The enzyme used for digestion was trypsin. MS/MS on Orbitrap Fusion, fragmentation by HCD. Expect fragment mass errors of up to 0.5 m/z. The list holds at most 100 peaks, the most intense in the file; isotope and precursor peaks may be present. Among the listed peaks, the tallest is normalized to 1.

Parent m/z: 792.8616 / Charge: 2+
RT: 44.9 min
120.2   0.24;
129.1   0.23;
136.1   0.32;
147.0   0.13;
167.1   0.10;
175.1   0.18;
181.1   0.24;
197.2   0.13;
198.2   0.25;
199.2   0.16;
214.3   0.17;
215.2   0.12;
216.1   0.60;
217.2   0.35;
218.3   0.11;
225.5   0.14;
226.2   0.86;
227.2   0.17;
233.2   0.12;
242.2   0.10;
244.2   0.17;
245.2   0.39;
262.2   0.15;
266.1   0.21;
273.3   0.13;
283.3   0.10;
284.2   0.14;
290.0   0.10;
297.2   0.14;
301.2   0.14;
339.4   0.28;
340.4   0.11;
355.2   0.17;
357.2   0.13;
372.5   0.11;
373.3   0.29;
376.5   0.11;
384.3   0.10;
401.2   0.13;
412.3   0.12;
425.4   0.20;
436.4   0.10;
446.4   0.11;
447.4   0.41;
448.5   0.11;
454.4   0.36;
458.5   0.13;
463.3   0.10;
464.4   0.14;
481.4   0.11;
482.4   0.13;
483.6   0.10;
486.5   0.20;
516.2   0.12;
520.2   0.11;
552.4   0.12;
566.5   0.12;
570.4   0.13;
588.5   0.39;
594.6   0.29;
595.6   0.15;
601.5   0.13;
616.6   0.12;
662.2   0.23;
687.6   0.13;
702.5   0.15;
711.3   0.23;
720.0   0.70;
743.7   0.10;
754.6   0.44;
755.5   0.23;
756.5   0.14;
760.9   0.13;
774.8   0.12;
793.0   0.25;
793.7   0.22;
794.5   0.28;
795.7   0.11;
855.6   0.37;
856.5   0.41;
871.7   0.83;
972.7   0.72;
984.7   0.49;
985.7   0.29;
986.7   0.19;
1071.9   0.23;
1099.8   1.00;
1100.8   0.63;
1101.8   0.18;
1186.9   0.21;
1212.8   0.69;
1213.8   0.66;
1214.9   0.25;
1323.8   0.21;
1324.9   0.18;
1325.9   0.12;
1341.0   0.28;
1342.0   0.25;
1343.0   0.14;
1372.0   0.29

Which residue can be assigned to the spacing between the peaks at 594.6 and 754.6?
Observed 160.0, residue mass 160.0, matched to cysteine (C) with carbamidomethylation.

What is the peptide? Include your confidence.
FPQLDETC[+57.0215]FANSR - very strong

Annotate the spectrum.
373.3,b3
376.5,y3
447.4,y4
448.5,y4 13C
458.5,a4
486.5,b4
594.6,y5
595.6,y5 13C
601.5,b5
754.6,y6
755.5,y6 13C
855.6,y7
984.7,y8
985.7,y8 13C
1099.8,y9
1100.8,y9 13C
1212.8,y10
1213.8,y10 13C
1323.8,b11
1324.9,b11 13C

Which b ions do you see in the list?
b3, b4, b5 and b11.